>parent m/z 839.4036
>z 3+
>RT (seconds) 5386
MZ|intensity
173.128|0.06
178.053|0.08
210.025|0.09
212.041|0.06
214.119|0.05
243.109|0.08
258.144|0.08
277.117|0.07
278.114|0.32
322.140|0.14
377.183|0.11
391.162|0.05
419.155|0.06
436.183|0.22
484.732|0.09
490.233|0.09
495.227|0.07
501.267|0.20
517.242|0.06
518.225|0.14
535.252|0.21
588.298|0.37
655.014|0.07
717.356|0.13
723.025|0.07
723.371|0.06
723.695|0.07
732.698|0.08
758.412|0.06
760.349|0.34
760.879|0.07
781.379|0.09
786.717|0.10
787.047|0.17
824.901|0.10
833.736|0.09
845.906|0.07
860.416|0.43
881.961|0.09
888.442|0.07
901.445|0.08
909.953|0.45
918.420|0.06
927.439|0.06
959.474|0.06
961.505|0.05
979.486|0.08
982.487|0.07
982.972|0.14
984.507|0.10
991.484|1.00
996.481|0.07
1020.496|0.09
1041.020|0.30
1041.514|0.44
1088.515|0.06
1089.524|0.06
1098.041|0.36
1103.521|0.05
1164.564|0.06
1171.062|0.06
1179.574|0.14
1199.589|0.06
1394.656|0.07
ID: SAYNVYVAERFQEAKGDSPQEK (prob. 99%)
Molecular formula: C110H166N30O38; Precursor mass error: -3.6 ppm; Bond coverage: 13 of 21; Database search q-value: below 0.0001; Source protein: Transcription factor A, mitochondrial (TFAM, Q00059); Protein positions: 160-181; Precursor neutral mass: 2515.189 Da; Stretches of unproven order: S1-A2, E9-Q12, G16-D17, P19-K22
What each peak is: 214.119 NV internal | 258.144 y2-H2O | 278.114 YN internal | 322.140 b3 | 377.183 YNV internal | 419.155 b4-NH3 | 436.183 b4 | 501.267 y4 | 517.242 b5-H2O | 518.225 b5-NH3 | 535.252 b5 | 588.298 y5 | 760.349 y7 | 786.717 y20^3 | 787.047 y20^3 iso1 | 824.901 y14^2 | 833.736 p-NH3^3 | 860.416 y15^2 | 888.442 y8 | 901.445 y16-NH3^2 | 909.953 y16^2 | 959.474 y9 | 982.487 y17-H2O^2 | 982.972 y17-NH3^2 | 991.484 y17^2 | 1041.020 y18^2 | 1041.514 y18^2 iso1 | 1088.515 y10 | 1089.524 y19-NH3^2 | 1098.041 y19^2 | 1171.062 y20-NH3^2 | 1179.574 y20^2

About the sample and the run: Species listed for the study: Homo sapiens and Mus musculus. Digestion protease: trypsin. Instrument for these spectra: Q Exactive.